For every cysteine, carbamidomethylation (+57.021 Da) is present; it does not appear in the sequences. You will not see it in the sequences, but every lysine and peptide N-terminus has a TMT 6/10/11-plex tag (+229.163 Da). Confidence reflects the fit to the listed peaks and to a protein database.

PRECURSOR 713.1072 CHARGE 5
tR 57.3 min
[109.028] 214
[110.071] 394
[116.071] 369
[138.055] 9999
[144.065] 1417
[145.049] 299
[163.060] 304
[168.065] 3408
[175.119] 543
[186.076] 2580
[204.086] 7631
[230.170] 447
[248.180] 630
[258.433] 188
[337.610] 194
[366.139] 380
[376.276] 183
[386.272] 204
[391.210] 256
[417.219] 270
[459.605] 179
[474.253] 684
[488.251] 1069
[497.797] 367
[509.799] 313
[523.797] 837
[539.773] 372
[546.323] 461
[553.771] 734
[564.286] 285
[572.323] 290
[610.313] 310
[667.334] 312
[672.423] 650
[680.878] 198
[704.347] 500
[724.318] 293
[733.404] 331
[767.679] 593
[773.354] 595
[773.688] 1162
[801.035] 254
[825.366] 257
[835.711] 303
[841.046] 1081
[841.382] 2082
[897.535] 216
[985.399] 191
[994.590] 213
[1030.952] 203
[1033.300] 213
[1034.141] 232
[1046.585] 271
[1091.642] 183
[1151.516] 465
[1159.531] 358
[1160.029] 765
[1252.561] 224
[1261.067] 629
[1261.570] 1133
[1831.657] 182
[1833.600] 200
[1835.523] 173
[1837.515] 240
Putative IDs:
1. RHEEGHMLNCTCFGQGR with an N-glycan of about 1241 Da, composition not settled, taking the precursor as the M+2 isotope peak (0.90)
Peaks accounted for: 138.055 [oxonium HexNAc fragment], 204.086 [oxonium HexNAc], 168.065 [oxonium HexNAc-2H2O], 186.076 [oxonium HexNAc-H2O], 841.382 [Y1(3+)+i], 144.065 [oxonium HexNAc fragment], 773.688 [Y0(3+)+i], 1261.570 [Y1(2+)+i], 841.046 [Y1(3+)], 488.251 [b6(2+)], 1160.029 [Y0(2+)+i], 553.771 [b7(2+)], 1261.067 [Y1(2+)], 773.354 [Y0(3+)], 175.119 [y1], 230.170 [cleaved tag], 110.071 [Imm-H], 366.139 [oxonium HexHexNAc], 1159.531 [Y0(2+)], 667.334 [b9(2+)], 610.313 [b8(2+)], 724.318 [y6], 564.286 [y5], 417.219 [y4], 825.366 [y7], 391.210 [b4(2+)], 386.272 [b1], 985.399 [y8]

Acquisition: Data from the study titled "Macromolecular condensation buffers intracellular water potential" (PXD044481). The analysed material came from Mus musculus. Experimental condition: material: primary lung fibroblasts; tmt channels: control, hypoosmotic, hyperosmotic, low temperature, high temperature (duplicates) mixed in one run. Digestion protease: trypsin. The measurements used Q Exactive as the mass spectrometer and HCD for fragmentation.